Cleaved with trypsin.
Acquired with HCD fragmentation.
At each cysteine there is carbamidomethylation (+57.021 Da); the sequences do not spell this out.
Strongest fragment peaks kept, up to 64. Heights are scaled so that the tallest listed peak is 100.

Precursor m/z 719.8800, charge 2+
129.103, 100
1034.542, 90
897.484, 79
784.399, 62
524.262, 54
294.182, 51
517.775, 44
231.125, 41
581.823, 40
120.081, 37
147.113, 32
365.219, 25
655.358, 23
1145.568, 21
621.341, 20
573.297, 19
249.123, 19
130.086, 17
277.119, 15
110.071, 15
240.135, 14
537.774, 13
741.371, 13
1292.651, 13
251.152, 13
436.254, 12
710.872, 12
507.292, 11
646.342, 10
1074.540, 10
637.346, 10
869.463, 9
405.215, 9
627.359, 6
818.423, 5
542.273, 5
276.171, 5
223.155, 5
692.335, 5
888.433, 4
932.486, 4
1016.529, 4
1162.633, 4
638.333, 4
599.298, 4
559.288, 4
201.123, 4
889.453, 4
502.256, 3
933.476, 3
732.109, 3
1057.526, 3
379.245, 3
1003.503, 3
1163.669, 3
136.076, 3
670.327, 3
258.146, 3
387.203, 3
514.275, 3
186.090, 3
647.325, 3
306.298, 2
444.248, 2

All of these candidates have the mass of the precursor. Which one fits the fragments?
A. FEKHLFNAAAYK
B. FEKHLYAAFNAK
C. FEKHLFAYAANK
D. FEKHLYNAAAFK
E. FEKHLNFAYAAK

D, which is FEKHLYNAAAFK. The b and y ions that match come to 13 for A, 16 for B, 13 for C, 25 for D and 13 for E.

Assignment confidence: very high
Annotated peaks:
imm(H)	110.07
imm(F)	120.08
y1-H2O	129.10
y1-NH3	130.09
imm(Y)	136.08
y1	147.11
int NA	186.09
int HL-CO	223.16
int EK-H2O	240.14
a2	249.12
int HL	251.15
int EK	258.15
y2-H2O	276.17
b2	277.12
y2	294.18
y3	365.22
int KHL	379.25
b3-H2O	387.20
b3	405.22
y4	436.25
b8^2	502.26
y5	507.29
a4	514.28
y9^2	517.78
b4-H2O	524.26
b9^2	537.77
b4	542.27
b10^2	573.30
y10^2	581.82
y6	621.34
a5	627.36
b5-H2O	637.35
b5-NH3	638.33
y11^2	646.34
b5	655.36
p-H2O^2	710.87
y7	784.40
b6	818.42
y8	897.48
b8	1003.50
y9	1034.54
b9-NH3	1057.53
b9	1074.54
b10	1145.57
y10	1162.63
b11	1292.65